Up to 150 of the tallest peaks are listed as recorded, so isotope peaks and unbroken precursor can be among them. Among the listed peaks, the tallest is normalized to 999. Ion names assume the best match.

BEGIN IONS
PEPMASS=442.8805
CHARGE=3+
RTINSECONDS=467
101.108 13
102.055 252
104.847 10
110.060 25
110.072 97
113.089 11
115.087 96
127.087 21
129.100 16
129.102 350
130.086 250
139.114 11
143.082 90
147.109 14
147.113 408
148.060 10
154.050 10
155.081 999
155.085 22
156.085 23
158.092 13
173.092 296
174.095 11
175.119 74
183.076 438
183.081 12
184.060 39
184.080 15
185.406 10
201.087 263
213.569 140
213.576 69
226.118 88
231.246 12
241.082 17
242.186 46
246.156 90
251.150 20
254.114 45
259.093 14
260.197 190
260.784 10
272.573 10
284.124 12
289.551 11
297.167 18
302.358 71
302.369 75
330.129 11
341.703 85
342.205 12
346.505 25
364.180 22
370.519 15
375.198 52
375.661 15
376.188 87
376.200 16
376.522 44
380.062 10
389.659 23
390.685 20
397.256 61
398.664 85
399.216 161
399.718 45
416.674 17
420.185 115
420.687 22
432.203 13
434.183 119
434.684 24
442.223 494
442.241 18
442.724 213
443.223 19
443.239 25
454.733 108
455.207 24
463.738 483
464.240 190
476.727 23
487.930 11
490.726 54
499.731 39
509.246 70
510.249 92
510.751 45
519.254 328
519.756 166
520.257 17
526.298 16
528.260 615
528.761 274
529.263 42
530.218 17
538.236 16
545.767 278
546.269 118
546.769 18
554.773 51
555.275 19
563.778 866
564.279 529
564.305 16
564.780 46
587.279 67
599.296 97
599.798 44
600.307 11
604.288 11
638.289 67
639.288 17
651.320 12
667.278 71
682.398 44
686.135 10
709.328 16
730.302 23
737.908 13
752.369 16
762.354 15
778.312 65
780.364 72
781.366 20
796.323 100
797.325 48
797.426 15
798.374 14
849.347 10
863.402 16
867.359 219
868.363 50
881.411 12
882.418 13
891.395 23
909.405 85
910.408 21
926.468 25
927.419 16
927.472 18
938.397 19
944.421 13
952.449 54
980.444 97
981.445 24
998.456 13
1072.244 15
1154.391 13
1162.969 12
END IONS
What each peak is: [(147.113, "y1 +K"), (260.197, "y2 +I"), (397.256, "y3 +H"), (526.298, "y4 +E"), (682.398, "y5 +R"), (341.703, "y5 2+"), (797.426, "y6 +D"), (399.216, "y6 2+"), (926.468, "y7 +E"), (463.738, "y7 2+"), (528.260, "y8 2+ +E"), (563.778, "y9 2+ +A"), (376.188, "y9 3+"), (599.296, "y10 2+ +A"), (201.087, "b2 +EA"), (129.102, "y1-H2O"), (130.086, "y1-NH3"), (242.186, "y2-H2O"), (454.733, "y7-H2O 2+"), (519.254, "y8-H2O 2+"), (554.773, "y9-H2O 2+"), (183.076, "b2-H2O"), (254.114, "b3-H2O"), (102.055, "a1"), (173.092, "a2"), (115.087, "int(AA-CO)"), (143.082, "int(AA)"), (241.082, "int(EE-H2O)"), (251.150, "int(HI)"), (259.093, "int(EE)"), (330.129, "int(AEE)"), (530.218, "int(EEDR)"), (538.236, "int(DREH)"), (101.108, "Imm-K"), (110.072, "Imm-H"), (174.095, "a2 iso1"), (184.080, "b2-H2O iso1"), (342.205, "y5 2+ iso1"), (376.522, "y9 3+ iso1"), (399.718, "y6 2+ iso1"), (464.240, "y7 2+ iso1"), (519.756, "y8-H2O 2+ iso1"), (520.257, "y8-H2O 2+ iso2"), (528.761, "y8 2+ iso1"), (529.263, "y8 2+ iso2"), (555.275, "y9-H2O 2+ iso1"), (564.279, "y9 2+ iso1"), (564.780, "y9 2+ iso2"), (599.798, "y10 2+ iso1"), (927.472, "y7 iso1")]
First choice: EAAEEDREHIK 0.99
PTMs: none; Elemental formula: C54H87N17O22; Explained intensity: 58%; Bonds covered: 10 of 10; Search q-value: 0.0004; Protein's organism: Legionella pneumophila

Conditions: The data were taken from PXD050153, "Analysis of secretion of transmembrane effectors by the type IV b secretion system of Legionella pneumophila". Material from Legionella pneumophila was analysed. The digest was prepared with trypsin. MS/MS on Q Exactive, fragmentation by HCD.